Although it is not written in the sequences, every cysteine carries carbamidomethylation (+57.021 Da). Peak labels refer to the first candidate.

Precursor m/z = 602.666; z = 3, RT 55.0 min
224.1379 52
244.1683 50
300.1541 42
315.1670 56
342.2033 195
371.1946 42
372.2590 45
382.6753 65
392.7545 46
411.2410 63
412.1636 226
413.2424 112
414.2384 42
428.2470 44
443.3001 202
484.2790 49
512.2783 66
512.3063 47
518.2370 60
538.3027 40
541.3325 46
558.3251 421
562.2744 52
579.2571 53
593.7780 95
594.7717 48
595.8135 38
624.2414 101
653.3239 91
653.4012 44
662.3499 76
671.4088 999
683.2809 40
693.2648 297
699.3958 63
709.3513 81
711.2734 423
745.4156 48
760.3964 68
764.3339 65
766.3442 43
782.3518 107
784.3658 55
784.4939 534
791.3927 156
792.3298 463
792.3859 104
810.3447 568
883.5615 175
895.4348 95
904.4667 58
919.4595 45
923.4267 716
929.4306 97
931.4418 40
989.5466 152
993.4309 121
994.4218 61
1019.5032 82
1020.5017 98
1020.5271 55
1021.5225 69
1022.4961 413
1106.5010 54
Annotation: 244.1683 (y2 +PK) | 372.2590 (y3 +K) | 443.3001 (y4 +A) | 558.3251 (y5 +D) | 671.4088 (y6 +I) | 784.4939 (y7 +I) | 392.7545 (y7++) | 883.5615 (y8 +V) | 412.1636 (b3 +(-18.01)-EYH) | 624.2414 (b5 +PD) | 711.2734 (b6 +S) | 810.3447 (b7 +V) | 923.4267 (b8 +L) | 1022.4961 (b9 +V) | 653.4012 (y6-H2O) | 693.2648 (b6-H2O) | 792.3298 (b7-H2O) | 683.2809 (a6) | 782.3518 (a7) | 895.4348 (a8) | 300.1541 (int. IDA) | 315.1670 (int. DAK) | 342.2033 (int. IID) | 413.2424 (int. IIDA)
Leading candidate: (-18.01)-EYHPDSVLVIIDAKPK
Est. probability: 75%
Observed mass: 1804.976 Da

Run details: This sample is of Adineta vaga origin. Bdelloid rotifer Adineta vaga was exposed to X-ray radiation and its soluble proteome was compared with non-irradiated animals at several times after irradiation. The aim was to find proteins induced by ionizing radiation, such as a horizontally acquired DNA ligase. Conditions of this sample: material: whole animal soluble protein extract. The digestion used trypsin. Spectrometer: timsTOF Pro.